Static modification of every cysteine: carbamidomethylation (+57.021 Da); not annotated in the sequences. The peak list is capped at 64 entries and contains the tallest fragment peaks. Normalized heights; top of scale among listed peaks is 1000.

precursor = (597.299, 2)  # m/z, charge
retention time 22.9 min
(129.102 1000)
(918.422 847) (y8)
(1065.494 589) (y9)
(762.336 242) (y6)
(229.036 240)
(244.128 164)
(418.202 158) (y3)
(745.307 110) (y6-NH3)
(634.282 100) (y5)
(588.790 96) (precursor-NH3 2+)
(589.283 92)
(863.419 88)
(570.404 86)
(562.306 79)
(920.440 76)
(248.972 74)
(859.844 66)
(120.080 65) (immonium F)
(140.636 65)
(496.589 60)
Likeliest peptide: KFGVQTDRQD
Probability: 0.65
Other contenders: KFGVQSERQD, probability 0.35
Different peptides fit this precursor.
Neutral mass: 1192.583 Da

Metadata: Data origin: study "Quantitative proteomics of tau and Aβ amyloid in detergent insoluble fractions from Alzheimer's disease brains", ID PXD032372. The sample originates from Homo sapiens. The sample: material: frontal cortex; clinical group: Alzheimer's disease. For digestion, Lys-N was used. The peptide ions were fragmented by HCD; the mass spectrometer was Orbitrap Eclipse.